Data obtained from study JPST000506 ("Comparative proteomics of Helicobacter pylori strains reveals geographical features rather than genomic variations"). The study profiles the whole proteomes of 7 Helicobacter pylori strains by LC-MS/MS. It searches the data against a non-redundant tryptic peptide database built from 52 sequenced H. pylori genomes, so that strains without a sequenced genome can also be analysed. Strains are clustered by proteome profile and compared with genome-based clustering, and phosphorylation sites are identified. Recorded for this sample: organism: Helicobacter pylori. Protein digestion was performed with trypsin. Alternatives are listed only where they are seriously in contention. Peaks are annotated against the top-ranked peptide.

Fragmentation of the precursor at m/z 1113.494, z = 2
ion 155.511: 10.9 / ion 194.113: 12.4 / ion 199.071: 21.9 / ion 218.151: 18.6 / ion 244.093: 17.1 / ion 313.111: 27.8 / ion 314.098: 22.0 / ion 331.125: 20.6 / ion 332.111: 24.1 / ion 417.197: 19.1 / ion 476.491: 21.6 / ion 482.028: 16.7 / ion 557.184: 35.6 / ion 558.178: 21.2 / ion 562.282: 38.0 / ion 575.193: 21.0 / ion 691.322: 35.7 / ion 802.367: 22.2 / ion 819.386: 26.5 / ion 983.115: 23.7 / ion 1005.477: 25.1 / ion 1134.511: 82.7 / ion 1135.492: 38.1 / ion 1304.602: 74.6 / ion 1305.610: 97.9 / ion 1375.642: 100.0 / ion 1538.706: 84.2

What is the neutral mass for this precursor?
It is 2224.973 Da, since (m/z − 1.00728) × 2 gives that value.

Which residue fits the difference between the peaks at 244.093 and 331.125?
Gap 87.032: serine (S), residue mass 87.032.

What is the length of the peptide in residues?
20 residues in total.

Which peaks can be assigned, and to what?
  1375.642 y13
  1305.610 y12 13C
  1538.706 y14
  1134.511 y10
  1304.602 y12
  562.282 y6
  691.322 y7
  557.184 b5-H2O
  313.111 b3-H2O
  819.386 y8
  1005.477 y9
  332.111 SED internal
  802.367 y8-NH3
  314.098 b3-NH3
  558.178 b5-NH3
  575.193 b5
  331.125 b3
  218.151 y2
  244.093 b2

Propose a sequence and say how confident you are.
ENSEDIYAGIEWQEGSAEAK - 99%

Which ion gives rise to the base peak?
For m/z 1375.642, the assignment is y13: the last 13 residues (AGIEWQEGSAEAK), charge 1+.